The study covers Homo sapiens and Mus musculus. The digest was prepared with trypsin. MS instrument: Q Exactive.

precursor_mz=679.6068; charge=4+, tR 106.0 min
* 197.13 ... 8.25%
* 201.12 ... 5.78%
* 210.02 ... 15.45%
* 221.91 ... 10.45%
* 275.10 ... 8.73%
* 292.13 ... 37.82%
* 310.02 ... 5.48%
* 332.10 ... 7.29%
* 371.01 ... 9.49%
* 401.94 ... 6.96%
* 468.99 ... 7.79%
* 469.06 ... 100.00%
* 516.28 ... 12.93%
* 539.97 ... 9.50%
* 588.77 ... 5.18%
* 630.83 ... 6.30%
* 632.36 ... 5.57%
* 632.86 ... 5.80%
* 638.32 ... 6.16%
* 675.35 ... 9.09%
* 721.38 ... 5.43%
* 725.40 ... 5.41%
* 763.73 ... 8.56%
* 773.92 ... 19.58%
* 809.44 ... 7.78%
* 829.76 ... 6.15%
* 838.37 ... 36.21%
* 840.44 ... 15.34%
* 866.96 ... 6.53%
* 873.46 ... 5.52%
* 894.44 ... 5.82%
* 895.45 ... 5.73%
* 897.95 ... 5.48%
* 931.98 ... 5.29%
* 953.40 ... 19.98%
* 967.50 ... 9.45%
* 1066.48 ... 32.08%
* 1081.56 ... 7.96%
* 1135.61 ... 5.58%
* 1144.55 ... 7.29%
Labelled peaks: 197.13 is b(2) | 516.28 is y(12)+++ | 539.97 is y(13)+++ | 632.36 is y(10)++ | 632.86 is y(10)++ isotope | 638.32 is y(5) | 675.35 is prec-NH3++++ | 725.40 is y(11)++ | 763.73 is y(19)+++ | 773.92 is y(12)++ | 809.44 is y(13)++ | 840.44 is y(21)+++ | 866.96 is y(14)++ | 873.46 is y(22)+++ | 894.44 is y(7) | 1135.61 is y(9)
Peptide: PVTEKDLAEDAPWKKIQQNTFTR
Assignment confidence: almost certain
Other candidates: none
PTMs: none
Elemental formula: C121H191N33O38
Monoisotopic mass: 2714.4028 Da
Error: -1.7 ppm
Cleavages seen: 11 of 22
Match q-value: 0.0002
Precursor neutral mass: 2714.398 Da
Order not fixed by the main ion series: T3-E4, K5-E9, K15-I16, N19-R23